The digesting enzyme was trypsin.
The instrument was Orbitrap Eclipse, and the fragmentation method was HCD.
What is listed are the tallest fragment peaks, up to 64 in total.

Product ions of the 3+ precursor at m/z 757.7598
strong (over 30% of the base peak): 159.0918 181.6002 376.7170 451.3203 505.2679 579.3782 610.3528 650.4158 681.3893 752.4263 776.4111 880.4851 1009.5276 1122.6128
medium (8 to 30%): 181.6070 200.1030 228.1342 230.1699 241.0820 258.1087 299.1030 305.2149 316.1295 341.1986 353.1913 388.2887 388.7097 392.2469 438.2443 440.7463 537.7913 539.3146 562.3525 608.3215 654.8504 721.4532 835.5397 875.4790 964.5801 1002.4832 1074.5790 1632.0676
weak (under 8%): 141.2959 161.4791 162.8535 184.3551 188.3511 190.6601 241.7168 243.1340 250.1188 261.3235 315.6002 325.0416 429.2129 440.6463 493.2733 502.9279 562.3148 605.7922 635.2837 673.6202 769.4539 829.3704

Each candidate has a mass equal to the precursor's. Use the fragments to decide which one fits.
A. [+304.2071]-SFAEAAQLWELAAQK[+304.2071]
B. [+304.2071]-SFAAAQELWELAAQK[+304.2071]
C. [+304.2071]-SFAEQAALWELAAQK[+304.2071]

Answer: B ([+304.2071]-SFAAAQELWELAAQK[+304.2071]).

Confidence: almost certain, 99%
Marked peaks:
mz,ion
681.3893,b_4
752.4263,b_5
159.0918,W immonium
1009.5276,b_7
451.3203,y_1
610.3528,b_3
650.4158,y_3
1122.6128,b_8
579.3782,y_2
880.4851,b_6
721.4532,y_4
258.1087,QE internal
562.3525,y_2-NH3
305.2149,intact tag
316.1295,WE internal
392.2469,b_1
200.1030,AQ internal
539.3146,b_2
429.2129,ELW internal
243.1340,EL internal